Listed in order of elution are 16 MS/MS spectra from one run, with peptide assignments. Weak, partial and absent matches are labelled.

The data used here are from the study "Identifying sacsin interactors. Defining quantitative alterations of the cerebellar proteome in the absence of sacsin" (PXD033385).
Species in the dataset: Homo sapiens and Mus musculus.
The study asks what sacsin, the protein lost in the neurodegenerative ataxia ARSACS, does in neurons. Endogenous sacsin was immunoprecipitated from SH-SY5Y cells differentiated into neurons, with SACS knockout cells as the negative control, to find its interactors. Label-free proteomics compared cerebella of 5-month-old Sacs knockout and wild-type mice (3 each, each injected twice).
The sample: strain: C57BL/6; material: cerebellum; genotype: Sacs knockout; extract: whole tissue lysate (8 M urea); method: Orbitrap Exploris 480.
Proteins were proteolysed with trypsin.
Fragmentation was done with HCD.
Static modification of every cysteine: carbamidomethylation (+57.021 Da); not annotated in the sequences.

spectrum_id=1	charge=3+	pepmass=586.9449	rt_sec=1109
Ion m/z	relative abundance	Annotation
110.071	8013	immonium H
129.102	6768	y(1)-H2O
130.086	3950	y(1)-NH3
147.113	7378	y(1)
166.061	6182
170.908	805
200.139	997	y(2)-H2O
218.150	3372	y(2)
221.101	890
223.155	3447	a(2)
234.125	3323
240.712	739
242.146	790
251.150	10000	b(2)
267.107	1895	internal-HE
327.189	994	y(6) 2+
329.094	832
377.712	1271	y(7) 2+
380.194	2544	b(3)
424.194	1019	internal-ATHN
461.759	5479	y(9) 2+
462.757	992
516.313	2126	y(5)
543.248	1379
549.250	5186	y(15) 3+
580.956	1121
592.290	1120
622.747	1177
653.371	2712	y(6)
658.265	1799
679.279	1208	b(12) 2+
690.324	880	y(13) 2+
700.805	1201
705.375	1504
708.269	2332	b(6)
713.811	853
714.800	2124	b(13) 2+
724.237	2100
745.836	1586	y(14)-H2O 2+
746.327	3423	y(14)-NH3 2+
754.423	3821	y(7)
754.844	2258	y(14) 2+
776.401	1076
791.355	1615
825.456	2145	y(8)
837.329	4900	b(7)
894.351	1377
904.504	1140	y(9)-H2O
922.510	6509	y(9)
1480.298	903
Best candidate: IHEGCE(-h2o)EPATHNALAK - 75%; or IHEGCEE(-h2o)PATHNALAK - 15%; or something unlisted - 10%

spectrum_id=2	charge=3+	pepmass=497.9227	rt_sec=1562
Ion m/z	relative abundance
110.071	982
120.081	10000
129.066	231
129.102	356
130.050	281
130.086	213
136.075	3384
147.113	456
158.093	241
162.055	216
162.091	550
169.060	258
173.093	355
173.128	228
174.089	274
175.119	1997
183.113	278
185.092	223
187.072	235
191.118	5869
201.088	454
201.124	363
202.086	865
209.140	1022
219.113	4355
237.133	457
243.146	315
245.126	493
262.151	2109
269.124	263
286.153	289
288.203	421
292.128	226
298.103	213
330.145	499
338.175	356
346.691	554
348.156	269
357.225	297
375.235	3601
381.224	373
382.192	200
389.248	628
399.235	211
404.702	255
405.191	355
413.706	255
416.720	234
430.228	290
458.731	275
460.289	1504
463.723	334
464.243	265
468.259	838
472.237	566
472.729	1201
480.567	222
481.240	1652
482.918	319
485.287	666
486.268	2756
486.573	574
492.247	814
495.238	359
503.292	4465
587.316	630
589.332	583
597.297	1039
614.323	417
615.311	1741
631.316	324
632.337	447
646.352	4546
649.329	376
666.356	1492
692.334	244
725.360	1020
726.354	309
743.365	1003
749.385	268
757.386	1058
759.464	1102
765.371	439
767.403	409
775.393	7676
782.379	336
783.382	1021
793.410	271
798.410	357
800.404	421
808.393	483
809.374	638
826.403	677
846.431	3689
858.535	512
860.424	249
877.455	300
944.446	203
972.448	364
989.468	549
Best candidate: no reliable match

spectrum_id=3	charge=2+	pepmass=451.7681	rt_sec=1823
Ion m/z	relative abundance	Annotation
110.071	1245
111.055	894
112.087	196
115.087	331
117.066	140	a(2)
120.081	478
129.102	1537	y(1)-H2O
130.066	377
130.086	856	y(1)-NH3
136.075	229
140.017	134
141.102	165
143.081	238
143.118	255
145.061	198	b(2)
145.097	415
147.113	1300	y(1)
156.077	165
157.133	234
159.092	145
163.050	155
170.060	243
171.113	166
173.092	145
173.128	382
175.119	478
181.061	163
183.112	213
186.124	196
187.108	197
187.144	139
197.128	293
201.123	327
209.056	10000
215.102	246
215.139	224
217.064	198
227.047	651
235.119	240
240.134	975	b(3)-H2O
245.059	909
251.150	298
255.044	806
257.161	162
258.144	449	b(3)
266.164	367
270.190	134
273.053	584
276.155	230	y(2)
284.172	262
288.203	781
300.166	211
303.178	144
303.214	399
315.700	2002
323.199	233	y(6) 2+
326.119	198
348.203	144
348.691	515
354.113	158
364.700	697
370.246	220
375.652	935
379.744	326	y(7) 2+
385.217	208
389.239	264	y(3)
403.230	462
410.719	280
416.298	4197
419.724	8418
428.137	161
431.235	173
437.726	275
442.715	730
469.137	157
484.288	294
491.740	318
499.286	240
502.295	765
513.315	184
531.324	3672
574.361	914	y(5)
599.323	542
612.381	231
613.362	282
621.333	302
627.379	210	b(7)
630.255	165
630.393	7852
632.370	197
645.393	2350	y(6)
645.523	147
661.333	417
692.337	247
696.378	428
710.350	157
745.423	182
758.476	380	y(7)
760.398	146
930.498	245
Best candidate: GSIAGKLEK - 70%; or something unlisted - 30%

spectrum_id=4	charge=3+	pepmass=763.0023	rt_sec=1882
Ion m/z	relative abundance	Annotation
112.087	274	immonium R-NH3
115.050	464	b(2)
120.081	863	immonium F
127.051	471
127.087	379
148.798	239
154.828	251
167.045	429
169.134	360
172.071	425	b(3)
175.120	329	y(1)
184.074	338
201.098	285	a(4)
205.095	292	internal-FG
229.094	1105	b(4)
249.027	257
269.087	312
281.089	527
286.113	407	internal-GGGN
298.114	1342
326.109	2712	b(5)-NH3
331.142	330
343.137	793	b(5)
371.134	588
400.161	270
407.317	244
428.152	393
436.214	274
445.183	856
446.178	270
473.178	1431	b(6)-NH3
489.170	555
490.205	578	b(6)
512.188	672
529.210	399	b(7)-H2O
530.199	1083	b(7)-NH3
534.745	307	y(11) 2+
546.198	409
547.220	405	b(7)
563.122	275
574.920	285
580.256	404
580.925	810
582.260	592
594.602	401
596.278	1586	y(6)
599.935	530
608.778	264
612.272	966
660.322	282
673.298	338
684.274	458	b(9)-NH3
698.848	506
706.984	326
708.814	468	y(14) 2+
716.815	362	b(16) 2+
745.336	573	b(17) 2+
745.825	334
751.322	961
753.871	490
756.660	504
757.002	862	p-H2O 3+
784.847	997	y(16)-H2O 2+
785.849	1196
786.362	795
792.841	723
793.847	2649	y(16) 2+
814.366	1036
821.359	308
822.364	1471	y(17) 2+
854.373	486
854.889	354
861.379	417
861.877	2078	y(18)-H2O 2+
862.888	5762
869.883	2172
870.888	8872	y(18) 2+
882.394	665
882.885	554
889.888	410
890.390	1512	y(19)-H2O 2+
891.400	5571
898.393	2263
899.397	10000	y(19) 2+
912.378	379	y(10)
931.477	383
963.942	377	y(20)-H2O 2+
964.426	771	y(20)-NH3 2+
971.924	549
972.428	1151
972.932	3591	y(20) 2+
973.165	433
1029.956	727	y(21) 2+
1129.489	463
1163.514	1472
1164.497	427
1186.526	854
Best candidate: GGGGNFGPGP(ox)GSNFRGGSDGYGSGR - 55%; or GGGGNFGP(ox)GPGSNFRGGSDGYGSGR - 5%; or something unlisted - 40%

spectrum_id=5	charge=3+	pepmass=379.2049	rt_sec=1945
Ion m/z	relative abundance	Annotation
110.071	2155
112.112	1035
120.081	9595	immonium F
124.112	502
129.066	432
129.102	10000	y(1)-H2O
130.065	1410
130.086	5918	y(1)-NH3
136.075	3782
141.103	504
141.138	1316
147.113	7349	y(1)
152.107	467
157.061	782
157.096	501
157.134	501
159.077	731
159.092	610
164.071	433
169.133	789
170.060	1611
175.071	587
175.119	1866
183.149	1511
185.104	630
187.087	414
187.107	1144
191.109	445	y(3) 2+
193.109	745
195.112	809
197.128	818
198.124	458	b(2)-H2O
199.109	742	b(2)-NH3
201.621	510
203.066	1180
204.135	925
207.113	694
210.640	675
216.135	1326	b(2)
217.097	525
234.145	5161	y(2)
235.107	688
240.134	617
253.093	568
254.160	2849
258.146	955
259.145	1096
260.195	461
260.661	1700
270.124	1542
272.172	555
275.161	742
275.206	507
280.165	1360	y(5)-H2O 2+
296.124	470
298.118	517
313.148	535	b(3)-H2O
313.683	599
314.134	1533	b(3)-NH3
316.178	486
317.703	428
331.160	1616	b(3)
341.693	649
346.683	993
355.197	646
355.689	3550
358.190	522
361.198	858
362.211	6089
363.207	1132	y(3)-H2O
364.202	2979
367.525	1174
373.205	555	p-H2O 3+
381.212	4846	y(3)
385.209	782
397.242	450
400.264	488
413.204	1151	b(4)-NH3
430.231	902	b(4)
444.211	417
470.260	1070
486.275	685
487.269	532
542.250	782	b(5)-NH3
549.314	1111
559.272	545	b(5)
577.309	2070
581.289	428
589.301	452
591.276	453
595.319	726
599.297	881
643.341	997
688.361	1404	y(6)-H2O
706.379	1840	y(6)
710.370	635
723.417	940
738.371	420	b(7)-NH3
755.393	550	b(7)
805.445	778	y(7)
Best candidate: KSDVET(-h2o)IFSK - 85%; or something unlisted - 15%

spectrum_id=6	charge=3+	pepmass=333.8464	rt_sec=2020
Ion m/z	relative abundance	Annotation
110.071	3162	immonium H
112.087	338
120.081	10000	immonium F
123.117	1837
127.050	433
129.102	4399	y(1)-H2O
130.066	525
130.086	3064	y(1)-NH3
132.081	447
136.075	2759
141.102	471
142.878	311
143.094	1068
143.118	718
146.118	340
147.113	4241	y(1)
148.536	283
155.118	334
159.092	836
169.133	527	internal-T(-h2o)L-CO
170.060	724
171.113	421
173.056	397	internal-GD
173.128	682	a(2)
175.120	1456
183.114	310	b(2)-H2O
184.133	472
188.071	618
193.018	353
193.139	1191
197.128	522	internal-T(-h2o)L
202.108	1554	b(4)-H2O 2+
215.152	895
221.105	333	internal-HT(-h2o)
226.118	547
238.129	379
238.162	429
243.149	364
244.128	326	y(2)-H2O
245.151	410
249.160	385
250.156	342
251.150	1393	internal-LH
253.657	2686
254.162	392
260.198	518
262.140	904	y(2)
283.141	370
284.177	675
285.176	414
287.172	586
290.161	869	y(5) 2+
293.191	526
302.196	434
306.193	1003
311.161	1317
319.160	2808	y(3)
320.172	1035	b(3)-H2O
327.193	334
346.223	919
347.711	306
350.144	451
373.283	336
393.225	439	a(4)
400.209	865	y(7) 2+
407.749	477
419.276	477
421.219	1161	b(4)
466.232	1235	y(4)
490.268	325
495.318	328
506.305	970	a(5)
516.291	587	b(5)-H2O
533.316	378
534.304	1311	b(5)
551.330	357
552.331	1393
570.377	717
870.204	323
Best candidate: SLHT(-h2o)LFGDK - 80%; or S(-h2o)LHTLFGDK - 10%; or something unlisted - 10%

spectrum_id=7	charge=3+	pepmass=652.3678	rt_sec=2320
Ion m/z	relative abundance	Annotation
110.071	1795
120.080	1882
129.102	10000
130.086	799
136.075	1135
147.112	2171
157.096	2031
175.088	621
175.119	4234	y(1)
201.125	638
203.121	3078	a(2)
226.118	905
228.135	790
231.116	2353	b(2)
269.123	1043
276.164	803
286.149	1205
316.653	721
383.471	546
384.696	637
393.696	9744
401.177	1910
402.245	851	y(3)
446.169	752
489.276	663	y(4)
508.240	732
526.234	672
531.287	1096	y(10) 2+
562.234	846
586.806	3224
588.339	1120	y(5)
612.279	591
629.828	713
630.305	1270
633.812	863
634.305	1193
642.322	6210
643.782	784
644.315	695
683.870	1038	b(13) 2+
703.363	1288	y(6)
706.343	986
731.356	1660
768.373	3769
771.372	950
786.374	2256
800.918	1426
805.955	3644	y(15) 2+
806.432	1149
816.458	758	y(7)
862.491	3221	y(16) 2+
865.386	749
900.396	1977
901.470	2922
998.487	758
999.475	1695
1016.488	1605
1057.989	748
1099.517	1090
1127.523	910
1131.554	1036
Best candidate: MVLPRKPASGTLDVSLNR picked at isotope +1 - 99%

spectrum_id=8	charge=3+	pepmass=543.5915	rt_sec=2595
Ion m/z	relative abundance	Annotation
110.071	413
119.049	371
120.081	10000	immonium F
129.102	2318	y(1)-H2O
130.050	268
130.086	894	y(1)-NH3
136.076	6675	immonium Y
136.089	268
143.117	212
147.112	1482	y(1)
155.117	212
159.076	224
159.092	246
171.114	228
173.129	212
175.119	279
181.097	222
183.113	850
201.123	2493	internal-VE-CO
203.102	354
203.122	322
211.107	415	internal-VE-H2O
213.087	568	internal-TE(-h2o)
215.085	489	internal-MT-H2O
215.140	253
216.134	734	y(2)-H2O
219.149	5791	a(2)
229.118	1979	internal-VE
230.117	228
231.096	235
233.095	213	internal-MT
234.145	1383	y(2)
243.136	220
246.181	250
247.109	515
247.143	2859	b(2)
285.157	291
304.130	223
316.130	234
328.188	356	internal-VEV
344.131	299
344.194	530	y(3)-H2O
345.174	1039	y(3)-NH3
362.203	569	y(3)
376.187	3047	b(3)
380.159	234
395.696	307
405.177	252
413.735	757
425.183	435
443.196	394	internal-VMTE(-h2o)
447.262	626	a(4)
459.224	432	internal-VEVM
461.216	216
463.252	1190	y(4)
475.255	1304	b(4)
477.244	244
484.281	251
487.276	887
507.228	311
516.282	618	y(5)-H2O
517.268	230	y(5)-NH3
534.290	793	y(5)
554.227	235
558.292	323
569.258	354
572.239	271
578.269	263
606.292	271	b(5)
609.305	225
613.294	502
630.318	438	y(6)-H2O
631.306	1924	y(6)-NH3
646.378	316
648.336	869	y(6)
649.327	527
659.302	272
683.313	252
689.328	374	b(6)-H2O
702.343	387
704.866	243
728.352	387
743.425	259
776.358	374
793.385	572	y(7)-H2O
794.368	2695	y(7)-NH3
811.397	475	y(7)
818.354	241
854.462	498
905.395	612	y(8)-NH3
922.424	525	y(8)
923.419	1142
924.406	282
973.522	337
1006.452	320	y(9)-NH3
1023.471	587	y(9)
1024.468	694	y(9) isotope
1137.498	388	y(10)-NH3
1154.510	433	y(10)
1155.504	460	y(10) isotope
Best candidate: FVEVMTE(-h2o)YNATQSK - 75%; or FVEVMT(-h2o)EYNATQSK - 5%; or something unlisted - 20%

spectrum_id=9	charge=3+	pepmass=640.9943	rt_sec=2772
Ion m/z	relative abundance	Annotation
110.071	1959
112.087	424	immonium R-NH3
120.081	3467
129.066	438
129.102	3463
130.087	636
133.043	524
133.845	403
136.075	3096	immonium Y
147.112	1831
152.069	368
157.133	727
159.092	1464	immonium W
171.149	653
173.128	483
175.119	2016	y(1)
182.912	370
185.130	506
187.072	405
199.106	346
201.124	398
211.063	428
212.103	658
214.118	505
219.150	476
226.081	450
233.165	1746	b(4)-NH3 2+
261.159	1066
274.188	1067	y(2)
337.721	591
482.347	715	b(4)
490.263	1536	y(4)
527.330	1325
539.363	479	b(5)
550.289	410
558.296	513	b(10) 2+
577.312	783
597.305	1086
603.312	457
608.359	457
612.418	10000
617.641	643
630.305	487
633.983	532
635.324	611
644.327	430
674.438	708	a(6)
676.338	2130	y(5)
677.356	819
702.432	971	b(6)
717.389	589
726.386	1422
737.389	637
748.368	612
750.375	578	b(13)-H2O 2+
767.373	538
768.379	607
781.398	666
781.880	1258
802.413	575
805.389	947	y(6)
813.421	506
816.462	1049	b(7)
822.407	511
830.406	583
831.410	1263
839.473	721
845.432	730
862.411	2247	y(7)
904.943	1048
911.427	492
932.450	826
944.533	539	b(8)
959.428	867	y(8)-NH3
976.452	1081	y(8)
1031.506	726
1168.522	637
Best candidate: LRVLGYNQNGEWSEVR picked at isotope +1 - 99%

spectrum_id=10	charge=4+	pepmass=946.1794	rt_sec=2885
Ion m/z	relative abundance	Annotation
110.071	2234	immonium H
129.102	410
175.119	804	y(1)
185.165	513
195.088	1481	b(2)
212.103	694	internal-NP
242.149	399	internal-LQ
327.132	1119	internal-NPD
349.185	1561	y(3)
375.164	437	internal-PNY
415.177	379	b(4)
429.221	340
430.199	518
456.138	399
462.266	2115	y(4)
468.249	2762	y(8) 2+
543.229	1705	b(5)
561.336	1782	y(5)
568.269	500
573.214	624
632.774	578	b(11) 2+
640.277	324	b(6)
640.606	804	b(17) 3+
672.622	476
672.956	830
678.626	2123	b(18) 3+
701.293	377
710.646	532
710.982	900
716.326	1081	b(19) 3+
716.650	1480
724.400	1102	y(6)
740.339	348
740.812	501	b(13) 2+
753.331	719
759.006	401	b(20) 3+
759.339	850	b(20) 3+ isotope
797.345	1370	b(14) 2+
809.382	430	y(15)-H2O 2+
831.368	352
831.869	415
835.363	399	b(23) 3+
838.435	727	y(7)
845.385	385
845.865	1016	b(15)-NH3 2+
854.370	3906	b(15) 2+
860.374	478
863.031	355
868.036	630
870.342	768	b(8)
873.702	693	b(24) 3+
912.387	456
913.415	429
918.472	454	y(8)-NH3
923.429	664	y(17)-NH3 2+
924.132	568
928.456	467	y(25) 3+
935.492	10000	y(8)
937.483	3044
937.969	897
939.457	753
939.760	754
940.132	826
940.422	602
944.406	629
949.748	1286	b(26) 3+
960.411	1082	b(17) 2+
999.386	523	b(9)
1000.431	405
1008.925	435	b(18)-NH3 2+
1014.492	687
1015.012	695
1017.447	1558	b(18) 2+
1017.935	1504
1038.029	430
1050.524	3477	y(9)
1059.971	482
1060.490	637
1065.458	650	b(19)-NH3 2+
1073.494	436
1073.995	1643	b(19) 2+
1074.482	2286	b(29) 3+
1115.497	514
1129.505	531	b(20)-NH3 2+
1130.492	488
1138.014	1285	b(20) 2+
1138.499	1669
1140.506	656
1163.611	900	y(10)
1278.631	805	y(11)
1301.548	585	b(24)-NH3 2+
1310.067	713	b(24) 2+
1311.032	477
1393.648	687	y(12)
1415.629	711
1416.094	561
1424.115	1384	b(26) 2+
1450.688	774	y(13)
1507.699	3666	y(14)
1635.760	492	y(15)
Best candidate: HGGYQPS(fo)DEHKTDLNPDNLQGGDDLDPNYVLSSR - 85%; or something unlisted - 15%

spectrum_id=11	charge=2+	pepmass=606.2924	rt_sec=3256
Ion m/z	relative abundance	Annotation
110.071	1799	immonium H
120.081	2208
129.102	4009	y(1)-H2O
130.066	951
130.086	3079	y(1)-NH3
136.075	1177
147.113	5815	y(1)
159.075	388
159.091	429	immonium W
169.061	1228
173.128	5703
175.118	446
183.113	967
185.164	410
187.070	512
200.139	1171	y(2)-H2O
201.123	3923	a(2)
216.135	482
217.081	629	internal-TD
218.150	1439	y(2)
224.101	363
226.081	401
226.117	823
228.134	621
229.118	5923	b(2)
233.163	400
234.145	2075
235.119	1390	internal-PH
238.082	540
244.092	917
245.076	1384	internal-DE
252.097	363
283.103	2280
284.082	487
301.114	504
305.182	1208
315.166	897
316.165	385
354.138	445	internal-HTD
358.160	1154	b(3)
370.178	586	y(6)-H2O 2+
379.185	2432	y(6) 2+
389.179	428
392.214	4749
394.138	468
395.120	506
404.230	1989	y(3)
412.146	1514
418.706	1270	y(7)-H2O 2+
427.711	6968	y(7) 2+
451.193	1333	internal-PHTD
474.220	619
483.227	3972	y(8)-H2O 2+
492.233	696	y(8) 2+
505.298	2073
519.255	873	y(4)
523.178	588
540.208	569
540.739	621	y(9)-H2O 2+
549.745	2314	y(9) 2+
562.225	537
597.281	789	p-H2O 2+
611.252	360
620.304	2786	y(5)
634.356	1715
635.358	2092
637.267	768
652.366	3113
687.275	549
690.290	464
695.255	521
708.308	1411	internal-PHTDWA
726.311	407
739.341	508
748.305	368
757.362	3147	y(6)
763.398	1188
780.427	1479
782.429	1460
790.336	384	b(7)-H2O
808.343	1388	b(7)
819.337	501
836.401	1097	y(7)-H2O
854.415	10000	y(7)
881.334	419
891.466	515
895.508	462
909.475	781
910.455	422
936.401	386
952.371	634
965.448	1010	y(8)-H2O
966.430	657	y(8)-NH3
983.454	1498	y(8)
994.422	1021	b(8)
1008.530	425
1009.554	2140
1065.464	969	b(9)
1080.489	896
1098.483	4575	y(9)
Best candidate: IDEPHTDWAK - 90%

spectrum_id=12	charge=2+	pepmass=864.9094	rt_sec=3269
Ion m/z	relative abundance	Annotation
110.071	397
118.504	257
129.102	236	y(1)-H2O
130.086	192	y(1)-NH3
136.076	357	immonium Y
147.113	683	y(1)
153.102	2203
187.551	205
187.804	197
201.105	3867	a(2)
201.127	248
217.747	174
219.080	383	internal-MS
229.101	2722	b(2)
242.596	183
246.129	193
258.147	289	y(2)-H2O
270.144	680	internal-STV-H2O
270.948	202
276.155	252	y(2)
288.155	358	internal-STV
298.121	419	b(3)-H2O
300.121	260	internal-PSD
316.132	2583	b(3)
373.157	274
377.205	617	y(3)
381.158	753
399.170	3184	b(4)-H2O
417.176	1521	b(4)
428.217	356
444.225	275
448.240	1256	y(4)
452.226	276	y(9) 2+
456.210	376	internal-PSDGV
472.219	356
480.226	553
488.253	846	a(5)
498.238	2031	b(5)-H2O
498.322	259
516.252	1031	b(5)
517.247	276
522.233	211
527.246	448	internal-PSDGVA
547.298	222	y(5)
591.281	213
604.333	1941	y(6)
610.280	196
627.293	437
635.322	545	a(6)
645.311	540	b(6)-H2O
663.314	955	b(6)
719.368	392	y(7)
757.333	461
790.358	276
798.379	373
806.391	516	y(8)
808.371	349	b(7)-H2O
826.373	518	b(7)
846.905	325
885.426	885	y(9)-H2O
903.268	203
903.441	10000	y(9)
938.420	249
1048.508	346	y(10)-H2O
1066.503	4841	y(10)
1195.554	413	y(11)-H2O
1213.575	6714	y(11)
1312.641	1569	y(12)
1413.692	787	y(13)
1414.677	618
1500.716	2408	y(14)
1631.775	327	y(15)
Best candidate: PMSTVFYPSDGVATEK - 99%

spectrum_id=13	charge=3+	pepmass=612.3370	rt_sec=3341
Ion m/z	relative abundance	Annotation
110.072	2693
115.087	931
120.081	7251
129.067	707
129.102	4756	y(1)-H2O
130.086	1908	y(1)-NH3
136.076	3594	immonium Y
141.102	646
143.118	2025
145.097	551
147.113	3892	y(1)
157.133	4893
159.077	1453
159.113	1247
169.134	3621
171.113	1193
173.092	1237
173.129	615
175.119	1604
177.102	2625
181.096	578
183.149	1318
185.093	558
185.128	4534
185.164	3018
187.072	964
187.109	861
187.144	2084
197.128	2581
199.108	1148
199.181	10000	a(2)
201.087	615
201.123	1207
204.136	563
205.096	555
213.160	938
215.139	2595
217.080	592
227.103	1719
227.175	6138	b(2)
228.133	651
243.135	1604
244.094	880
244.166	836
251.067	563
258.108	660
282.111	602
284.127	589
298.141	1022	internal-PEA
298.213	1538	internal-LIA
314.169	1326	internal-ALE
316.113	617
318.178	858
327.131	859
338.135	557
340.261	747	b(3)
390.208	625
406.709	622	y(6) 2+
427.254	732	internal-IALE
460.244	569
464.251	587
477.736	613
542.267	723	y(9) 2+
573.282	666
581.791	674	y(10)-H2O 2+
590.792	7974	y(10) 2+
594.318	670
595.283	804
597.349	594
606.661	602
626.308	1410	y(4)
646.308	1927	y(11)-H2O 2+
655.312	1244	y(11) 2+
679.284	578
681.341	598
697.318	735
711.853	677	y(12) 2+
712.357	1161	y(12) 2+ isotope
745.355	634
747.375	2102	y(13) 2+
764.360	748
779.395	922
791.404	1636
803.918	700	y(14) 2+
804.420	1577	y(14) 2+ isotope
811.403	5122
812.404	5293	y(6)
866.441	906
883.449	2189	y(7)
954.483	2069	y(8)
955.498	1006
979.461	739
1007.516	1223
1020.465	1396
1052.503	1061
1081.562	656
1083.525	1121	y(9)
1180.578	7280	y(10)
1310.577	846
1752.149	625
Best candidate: LLIALEPEAASVYCRK picked at isotope +2 - 99%

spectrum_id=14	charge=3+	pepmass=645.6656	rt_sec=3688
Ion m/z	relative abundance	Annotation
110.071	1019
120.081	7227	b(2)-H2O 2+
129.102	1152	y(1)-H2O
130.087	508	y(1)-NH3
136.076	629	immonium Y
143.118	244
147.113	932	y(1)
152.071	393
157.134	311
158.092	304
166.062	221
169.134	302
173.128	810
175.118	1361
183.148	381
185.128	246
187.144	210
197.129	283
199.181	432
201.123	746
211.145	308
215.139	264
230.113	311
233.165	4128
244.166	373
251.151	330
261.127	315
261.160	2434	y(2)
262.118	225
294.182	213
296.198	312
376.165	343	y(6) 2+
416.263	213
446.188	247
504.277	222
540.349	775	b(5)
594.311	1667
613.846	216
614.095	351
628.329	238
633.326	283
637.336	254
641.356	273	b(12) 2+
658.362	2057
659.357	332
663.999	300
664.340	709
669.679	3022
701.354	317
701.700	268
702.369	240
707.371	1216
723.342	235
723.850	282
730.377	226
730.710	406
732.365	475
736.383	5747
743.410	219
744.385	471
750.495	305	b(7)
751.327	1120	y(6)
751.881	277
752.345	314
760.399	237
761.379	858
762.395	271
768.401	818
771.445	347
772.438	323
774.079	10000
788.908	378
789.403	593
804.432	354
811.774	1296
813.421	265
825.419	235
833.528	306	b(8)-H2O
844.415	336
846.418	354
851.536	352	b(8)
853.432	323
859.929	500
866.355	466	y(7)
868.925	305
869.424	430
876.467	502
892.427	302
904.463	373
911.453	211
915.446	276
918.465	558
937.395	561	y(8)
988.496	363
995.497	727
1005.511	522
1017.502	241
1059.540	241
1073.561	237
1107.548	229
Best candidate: KQGLLPLTFADPS(fo)DYNK - 80%; or something unlisted - 20%

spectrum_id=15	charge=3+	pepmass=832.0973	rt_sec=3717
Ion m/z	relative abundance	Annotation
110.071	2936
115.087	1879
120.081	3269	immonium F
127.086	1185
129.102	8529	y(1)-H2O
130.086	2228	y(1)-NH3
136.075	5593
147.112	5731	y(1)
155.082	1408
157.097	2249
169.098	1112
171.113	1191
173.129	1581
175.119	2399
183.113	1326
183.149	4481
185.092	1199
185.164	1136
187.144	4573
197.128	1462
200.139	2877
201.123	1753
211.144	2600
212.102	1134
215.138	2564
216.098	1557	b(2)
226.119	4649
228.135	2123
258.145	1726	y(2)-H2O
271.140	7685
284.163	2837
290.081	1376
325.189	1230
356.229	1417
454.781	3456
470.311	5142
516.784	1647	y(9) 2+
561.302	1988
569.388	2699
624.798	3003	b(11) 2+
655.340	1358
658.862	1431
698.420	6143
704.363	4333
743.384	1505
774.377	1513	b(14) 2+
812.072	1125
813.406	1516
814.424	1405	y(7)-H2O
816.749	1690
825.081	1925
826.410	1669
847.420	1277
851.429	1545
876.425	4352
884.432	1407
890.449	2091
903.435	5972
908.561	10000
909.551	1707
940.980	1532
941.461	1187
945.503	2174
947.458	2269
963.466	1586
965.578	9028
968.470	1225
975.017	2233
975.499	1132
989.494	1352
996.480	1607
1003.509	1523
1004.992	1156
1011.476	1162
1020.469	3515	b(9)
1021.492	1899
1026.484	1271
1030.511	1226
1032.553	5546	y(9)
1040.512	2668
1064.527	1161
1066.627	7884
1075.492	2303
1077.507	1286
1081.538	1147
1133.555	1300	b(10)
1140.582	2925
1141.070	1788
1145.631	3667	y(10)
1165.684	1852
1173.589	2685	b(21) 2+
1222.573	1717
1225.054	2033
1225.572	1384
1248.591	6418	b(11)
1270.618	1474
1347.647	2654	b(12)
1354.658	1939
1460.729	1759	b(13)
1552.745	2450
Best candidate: TNGLRTDFDLDVISLKEEGLEK picked at isotope +2 - 85%; or something unlisted - 15%

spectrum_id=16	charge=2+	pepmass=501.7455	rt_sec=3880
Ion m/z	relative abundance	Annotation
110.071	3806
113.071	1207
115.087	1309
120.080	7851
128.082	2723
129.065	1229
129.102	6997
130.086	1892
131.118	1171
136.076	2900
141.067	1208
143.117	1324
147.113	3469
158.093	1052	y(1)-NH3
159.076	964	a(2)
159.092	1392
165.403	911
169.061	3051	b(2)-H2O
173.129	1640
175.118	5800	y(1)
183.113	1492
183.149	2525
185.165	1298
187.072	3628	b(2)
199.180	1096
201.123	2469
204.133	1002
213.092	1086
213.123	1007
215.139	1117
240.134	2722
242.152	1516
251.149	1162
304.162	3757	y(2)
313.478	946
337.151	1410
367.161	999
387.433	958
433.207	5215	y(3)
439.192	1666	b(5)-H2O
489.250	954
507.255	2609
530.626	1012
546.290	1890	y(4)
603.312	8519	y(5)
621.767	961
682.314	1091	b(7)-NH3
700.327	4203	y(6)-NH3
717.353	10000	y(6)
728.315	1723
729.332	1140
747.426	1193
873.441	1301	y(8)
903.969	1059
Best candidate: EGVNGIEER - 99%